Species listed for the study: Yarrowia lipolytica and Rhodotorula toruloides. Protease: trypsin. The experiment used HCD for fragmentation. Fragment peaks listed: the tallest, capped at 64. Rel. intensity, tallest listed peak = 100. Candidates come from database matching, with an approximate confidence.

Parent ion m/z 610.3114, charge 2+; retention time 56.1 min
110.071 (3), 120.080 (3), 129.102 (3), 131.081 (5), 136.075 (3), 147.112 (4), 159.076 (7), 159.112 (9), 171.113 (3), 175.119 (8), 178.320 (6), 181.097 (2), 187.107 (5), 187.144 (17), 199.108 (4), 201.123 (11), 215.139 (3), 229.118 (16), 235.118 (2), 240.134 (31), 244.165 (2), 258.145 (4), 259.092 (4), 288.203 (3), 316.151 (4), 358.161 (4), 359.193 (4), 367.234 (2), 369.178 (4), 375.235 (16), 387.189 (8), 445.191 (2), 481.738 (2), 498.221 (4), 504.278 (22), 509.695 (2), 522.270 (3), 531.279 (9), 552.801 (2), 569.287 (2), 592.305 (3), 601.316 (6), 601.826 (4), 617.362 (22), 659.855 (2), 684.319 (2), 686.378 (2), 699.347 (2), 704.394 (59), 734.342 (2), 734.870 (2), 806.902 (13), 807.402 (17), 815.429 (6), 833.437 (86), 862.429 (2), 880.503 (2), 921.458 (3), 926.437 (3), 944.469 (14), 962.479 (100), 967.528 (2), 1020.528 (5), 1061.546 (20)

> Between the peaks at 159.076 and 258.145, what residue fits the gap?
They sit 99.069 apart, and that matches valine (V) (residue mass 99.068).

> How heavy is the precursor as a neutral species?
The expression (m/z − 1.00728) × 2 evaluates to 1218.608 Da.

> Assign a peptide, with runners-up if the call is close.
ASVEESLESLR
P(correct): 99%
Alternative assignments: none

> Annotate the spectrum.
131.081: a2
159.076: b2
159.112: internal-SV-CO
175.119: y1
187.107: internal-SV
201.123: internal-SL
229.118: internal-VE
240.134: b3-H2O
258.145: b3
259.092: internal-EE
288.203: y2
316.151: internal-SVE
358.161: internal-VEE
359.193: a4
369.178: b4-H2O
375.235: y3
387.189: b4
445.191: internal-SVEE
481.738: y8^2
498.221: b5-H2O
504.278: y4
522.270: y9-H2O^2
531.279: y9^2
617.362: y5
686.378: y6-H2O
704.394: y6
815.429: y7-H2O
833.437: y7
944.469: y8-H2O
962.479: y8
1061.546: y9

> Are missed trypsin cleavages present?
Count: 0.

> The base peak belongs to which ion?
The ion y8 accounts for m/z 962.479: the last 8 residues (EESLESLR), charge 1+.

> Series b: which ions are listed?
b2, b3 and b4.